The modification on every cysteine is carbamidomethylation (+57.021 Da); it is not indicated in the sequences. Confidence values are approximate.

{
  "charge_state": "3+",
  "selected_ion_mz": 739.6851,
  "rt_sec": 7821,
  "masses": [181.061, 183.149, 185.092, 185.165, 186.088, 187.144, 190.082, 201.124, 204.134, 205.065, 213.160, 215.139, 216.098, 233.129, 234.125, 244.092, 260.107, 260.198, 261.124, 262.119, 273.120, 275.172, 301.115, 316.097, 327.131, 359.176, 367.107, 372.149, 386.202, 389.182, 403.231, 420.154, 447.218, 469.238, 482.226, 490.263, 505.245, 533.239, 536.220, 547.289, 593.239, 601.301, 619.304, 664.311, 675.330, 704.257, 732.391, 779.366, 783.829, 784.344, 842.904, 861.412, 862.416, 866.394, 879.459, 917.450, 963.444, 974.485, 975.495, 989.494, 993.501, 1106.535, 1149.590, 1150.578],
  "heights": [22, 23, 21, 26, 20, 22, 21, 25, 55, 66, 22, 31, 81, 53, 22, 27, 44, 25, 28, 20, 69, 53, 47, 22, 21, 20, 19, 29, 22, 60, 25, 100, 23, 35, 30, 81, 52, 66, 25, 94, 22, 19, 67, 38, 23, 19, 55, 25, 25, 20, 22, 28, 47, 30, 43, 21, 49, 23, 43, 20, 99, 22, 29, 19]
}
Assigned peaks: y2 +GK (204.134), y3 +A (275.172), y4 +Q (403.231), y5 +S (490.263), y6 +E (619.304), y7 +L (732.391), y8 +F (879.459), y9 +N (993.501), y11 +GV (1149.590), y15²⁺ (842.904), b2 +SQ (216.098), b3 +G (273.120), b4 +M(+15.99) (420.154), b5 +I (533.239), y4-NH3 (386.202), y6-H2O (601.301), y9-H2O (975.495), b5-CH4SO (469.238), a5 (505.245), QG internal (186.088), GM(+15.99) internal (205.065), PY-CO internal (233.129), NF-CO internal (234.125), PY internal (261.124), NF internal (262.119), PYQ internal (389.182), PYQM(+15.99) internal (536.220), PYQM(+15.99)G internal (593.239)
Ranked matches: {"SQGM(+15.99)IPYQM(+15.99)GVNFLESQAGK": 0.99}
PTMs: oxidation on M4 and oxidation on M9 | Elemental formula: C95H149N25O32S2 | Monoisotopic mass: 2216.0242 Da | Error: +4.2 ppm | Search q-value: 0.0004 | Organism: Caenorhabditis elegans | Neutral mass: 2216.033 Da
Likely interfering peptide: DGQAMLWDLNEGK, 2+, precursor 738.85. Ions: b3 (301.115), b4 (372.149), y4 (447.218), y6 (675.330), y7 (861.412)

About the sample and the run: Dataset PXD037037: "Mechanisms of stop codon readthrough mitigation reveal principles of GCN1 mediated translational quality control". Species in the dataset: Caenorhabditis elegans and Homo sapiens. Protease: trypsin. Instrument used: Q Exactive HF. Fragmentation used: HCD.